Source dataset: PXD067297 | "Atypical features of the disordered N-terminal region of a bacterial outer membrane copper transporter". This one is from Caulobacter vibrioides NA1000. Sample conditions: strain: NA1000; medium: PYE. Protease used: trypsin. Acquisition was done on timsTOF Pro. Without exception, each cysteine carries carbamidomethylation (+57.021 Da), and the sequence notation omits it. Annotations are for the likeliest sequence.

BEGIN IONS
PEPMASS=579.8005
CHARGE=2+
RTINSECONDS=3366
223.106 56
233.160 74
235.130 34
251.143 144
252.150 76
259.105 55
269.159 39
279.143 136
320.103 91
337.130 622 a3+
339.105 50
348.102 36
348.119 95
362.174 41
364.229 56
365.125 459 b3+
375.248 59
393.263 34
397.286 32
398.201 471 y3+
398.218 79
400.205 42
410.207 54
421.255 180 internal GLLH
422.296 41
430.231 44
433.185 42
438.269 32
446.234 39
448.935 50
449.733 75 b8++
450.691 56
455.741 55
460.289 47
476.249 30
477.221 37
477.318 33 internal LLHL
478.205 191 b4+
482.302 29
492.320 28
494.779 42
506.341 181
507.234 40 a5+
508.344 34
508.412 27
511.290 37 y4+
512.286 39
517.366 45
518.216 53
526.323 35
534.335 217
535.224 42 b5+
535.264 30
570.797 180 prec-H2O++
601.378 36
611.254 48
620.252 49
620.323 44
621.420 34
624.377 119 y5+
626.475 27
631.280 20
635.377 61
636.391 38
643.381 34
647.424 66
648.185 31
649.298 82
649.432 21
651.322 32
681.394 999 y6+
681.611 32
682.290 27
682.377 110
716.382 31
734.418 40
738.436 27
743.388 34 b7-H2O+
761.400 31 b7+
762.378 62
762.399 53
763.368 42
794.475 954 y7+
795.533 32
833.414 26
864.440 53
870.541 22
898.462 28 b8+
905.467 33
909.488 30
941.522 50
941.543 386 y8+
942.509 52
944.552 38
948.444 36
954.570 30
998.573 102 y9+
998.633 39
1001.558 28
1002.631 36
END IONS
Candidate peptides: {"CGFLGLLHLE": 0.99}
PTMs: only the fixed ones | Chemical formula: C53H83N13O14S | Explained intensity: 55% | Bond coverage: 8 of 9 | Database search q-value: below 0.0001 | Species: Caulobacter vibrioides | Neutral mass: 1157.586 Da | Peptide ends: one end was not made by the enzyme